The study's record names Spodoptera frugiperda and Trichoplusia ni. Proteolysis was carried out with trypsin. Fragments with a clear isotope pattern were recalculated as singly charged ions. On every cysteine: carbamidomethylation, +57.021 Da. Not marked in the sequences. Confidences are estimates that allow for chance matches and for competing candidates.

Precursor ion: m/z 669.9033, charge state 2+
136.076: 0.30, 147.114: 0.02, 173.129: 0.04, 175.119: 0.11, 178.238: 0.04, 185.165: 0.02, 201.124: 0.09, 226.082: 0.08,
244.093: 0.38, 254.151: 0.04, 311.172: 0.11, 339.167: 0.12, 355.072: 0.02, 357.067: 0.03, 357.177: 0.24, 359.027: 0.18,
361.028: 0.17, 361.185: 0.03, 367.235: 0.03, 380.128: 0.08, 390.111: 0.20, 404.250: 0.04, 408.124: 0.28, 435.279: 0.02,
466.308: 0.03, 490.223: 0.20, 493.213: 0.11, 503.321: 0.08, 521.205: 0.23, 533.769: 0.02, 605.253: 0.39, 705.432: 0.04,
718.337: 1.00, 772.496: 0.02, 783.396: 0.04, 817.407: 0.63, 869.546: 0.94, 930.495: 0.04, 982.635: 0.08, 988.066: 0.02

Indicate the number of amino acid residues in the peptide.
13 residues long.

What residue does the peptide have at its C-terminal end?
Lysine (K).

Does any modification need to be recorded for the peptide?
No modification to report.

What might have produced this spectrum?
1. ENLLPGVIVGTVK [0.99]

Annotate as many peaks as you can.
869.55 is y9, 244.09 is b2, 357.18 is b3, 339.17 is b3-H2O, 503.32 is y5, 982.64 is y10, 226.08 is b2-H2O, 404.25 is y4, 254.15 is internal PGV, 367.24 is internal LPGV, 466.31 is internal PGVIV, 435.28 is y9^2+, 772.50 is y8, 147.11 is y1

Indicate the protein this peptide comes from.
Cadherin-87A (LOC113493375, A0A7E5VFQ9, Trichoplusia ni), residues 1349 to 1361.

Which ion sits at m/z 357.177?
m/z 357.177 = b3; the first 3 residues (ENL), charge 1+.

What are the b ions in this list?
b2 and b3.

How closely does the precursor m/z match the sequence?
The m/z should be 669.9032 in theory, so the error is +0.1 ppm.